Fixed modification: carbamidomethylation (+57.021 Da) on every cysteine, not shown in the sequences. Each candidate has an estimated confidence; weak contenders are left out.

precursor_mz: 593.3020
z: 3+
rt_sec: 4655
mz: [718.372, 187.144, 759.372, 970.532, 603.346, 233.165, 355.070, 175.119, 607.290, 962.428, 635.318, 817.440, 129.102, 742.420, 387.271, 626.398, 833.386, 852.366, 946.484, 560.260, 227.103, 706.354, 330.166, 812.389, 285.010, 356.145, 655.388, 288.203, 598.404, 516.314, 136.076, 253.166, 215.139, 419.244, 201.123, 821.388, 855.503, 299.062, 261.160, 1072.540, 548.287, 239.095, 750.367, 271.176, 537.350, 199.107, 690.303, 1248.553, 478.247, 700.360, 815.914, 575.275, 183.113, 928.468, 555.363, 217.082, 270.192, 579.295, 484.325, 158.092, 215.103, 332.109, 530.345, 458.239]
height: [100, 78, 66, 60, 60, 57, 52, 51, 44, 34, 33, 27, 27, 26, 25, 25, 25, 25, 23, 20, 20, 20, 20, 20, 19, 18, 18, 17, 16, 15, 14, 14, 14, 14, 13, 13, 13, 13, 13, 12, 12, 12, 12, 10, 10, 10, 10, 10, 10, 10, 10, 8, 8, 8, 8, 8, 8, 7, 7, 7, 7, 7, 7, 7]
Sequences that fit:
1. FILRPGGSEDASEMLR	99%
Theoretical neutral mass: 1776.8829 Da
Precursor error: +0.7 ppm
Matched intensity: 30%
Bond coverage: 10 of 15
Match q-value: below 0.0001
Protein's organism: Dicentrarchus labrax
Stretches of unproven order: L3-R4, P5-E9
Ion assignments: 759.372 y14++; 233.165 a2; 175.119 y1; 607.290 b12-NH3++; 635.318 y5; 706.354 y6; 288.203 y2; 419.244 y3; 821.388 y7; 261.160 b2; 1072.540 b10; 548.287 y4; 750.367 y14-H2O++; 271.176 y2-NH3; 1248.553 y12; 815.914 y15++; 270.192 y2-H2O; 158.092 y1-NH3; 332.109 int. SED; 530.345 b4

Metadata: Organism: Dicentrarchus labrax. Liver protein extracted in urea/thiourea/CHAPS, 2-D cleanup, SP3 preparation, Trypsin/LysC digestion; nanoLC on 50 cm C18 EASY-Spray column coupled to Q Exactive, positive DDA top-10 HCD; TOP3 precursor-intensity label-free quantification. Recorded for this sample: material: liver; time: 85 days of feeding. Peptides were produced with trypsin as the protease. Spectra from Q Exactive.